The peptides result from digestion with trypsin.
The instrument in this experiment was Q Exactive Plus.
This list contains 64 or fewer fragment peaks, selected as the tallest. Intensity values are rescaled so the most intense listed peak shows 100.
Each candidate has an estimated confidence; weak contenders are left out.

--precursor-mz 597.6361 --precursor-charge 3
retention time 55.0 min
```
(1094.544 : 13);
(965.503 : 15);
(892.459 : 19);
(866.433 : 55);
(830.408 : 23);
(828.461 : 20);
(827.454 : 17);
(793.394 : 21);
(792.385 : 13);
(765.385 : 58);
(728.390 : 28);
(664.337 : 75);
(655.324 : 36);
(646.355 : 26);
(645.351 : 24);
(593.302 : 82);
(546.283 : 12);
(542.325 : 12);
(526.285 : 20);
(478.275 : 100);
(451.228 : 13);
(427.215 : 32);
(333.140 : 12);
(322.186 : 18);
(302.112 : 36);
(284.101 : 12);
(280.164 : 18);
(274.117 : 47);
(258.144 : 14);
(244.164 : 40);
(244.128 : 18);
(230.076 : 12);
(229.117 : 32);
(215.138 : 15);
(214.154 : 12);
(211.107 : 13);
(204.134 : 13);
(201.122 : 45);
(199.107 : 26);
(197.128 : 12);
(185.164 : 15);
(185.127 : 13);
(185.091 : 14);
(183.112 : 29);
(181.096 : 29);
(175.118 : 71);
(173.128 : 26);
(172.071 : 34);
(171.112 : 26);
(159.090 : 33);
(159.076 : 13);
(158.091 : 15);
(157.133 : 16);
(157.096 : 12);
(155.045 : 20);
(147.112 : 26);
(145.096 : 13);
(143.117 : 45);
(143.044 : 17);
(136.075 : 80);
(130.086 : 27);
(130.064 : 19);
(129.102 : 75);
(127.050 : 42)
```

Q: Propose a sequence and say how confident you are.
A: GNPTVEVEVTTADGVFR
Confidence: 0.99

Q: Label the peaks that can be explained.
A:
155.045: b2-NH3
158.091: y1-NH3
172.071: b2
175.118: y1
322.186: y2
427.215: int. PTVE
451.228: b5-H2O
478.275: y4
526.285: int. PTVEV
593.302: y5
655.324: int. PTVEVE
664.337: y6
765.385: y7
866.433: y8
965.503: y9
1094.544: y10

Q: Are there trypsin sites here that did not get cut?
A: It has none.

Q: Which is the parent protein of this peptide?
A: phosphopyruvate hydratase (Q5WQL9), residues 2 to 18.

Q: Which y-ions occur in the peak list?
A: y1, y2, y4, y5, y6, y7, y8, y9 and y10.